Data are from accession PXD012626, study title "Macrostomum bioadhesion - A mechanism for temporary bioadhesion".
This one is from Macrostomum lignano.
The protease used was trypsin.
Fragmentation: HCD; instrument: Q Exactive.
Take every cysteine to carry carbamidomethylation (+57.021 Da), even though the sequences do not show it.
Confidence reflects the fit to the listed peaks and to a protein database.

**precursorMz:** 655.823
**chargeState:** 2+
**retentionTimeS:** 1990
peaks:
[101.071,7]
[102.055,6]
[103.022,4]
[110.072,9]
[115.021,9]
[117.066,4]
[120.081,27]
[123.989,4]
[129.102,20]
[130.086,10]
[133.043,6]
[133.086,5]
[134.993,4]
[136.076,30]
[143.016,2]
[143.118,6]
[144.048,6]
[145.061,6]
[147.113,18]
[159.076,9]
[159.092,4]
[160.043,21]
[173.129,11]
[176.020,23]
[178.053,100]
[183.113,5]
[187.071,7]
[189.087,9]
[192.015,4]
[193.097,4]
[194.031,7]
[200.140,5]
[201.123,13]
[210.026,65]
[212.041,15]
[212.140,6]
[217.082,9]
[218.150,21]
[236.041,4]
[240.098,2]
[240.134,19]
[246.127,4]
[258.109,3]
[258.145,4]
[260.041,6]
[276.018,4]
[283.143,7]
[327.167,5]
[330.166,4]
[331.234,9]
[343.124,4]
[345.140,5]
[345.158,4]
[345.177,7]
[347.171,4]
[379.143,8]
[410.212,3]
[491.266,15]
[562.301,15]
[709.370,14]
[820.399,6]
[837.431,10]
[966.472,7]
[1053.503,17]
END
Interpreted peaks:
m/z 101.071: immonium Q
m/z 102.055: immonium E
m/z 117.066: a2
m/z 120.081: immonium F
m/z 129.102: y1-H2O
m/z 130.086: y1-NH3
m/z 133.043: immonium C(cam)
m/z 145.061: b2
m/z 147.113: y1
m/z 200.140: y2-H2O
m/z 201.123: y2-NH3
m/z 218.150: y2
m/z 240.134: b3-H2O
m/z 258.145: b3
m/z 327.167: b4-H2O
m/z 330.166: int(ISE)
m/z 331.234: y3
m/z 345.140: int(SEQ)
m/z 345.158: int(ACI)
m/z 345.177: b4
m/z 347.171: int(QFA)
m/z 379.143: int(FAC)
m/z 491.266: y4
m/z 562.301: y5
m/z 709.370: y6
m/z 837.431: y7
m/z 966.472: y8
m/z 1053.503: y9
Proposed peptide: GSISEQFACIAK, probability 99%
PTMs: only the fixed ones; Intensity explained: 41%; Bond coverage: 10 of 11; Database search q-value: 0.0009; Stretches of unproven order: G1-S2